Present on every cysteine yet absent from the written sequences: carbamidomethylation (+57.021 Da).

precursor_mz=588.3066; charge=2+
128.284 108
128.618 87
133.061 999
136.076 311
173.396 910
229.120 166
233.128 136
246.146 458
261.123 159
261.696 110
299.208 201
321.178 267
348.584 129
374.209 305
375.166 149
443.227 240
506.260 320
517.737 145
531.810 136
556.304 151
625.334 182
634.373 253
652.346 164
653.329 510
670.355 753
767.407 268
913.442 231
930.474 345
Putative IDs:
* LGGVTQNPYLN (0.99)
Elemental formula: C52H82N14O17
Calculated mass: 1174.5982 Da
Precursor mass error: +0.3 ppm
Cleavages seen: 5 of 10
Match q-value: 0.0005
Neutral mass: 1174.599 Da
Residues whose order the peaks leave open: L1-Q6
Interpreted peaks: 133.061 -> y1, 136.076 -> immonium Y, 229.120 -> y2-NH3, 233.128 -> internal-PY-CO, 246.146 -> y2, 261.123 -> internal-PY, 374.209 -> internal-PYL, 375.166 -> internal-NPY, 443.227 -> internal-VTQN, 506.260 -> y4, 556.304 -> b6, 652.346 -> b7-H2O, 653.329 -> b7-NH3, 670.355 -> b7, 767.407 -> b8, 913.442 -> b9-NH3, 930.474 -> b9

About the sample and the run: Taxonomy: Ferrimicrobium acidiphilum DSM 19497. Conditions of this sample: run type: fraction series; strain: DSM 19497; material: cells; fraction: basic reverse phase fraction 01. The sample was digested using trypsin. Which instrument and fragmentation? Orbitrap Fusion and HCD.